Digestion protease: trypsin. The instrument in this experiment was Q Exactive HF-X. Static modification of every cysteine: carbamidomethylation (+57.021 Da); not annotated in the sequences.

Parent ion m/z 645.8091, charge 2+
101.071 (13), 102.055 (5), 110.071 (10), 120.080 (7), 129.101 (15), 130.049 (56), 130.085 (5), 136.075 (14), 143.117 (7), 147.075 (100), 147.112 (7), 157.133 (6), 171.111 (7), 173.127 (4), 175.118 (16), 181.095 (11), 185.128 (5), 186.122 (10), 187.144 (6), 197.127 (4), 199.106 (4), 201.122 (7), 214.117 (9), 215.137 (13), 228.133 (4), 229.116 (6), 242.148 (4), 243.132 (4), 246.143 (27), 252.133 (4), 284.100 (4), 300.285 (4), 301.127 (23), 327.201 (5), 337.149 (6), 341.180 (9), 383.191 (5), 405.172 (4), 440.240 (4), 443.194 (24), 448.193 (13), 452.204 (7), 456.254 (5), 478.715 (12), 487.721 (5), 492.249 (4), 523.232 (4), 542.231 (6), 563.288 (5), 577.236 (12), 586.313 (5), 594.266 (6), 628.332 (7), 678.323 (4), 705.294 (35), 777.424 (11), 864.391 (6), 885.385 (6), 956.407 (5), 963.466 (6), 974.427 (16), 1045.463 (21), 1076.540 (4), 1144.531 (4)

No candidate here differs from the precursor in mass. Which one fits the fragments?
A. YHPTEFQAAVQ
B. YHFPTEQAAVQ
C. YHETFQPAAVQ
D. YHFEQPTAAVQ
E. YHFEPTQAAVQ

D

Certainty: firm
Labelled peaks: {"101.07": "imm(Q)", "102.06": "imm(E)", "110.07": "imm(H)", "120.08": "imm(F)", "130.05": "y_1-NH3", "136.08": "imm(Y)", "143.12": "int AV-CO", "147.08": "y_1", "171.11": "int AV", "181.10": "int PT-H2O", "199.11": "int PT", "228.13": "y_2-H2O", "229.12": "y_2-NH3", "242.15": "int AAV", "246.14": "y_2", "301.13": "b_2", "341.18": "int PTAA", "405.17": "int FEQ", "443.19": "b_7-H2O 2+", "448.19": "b_3", "452.20": "b_7 2+", "478.72": "b_8-H2O 2+", "487.72": "b_8 2+", "523.23": "b_9 2+", "542.23": "int HFEQ", "577.24": "b_4", "586.31": "y_6", "705.29": "b_5", "885.39": "b_7-H2O", "956.41": "b_8-H2O", "974.43": "b_8", "1045.46": "b_9", "1144.53": "b_10"}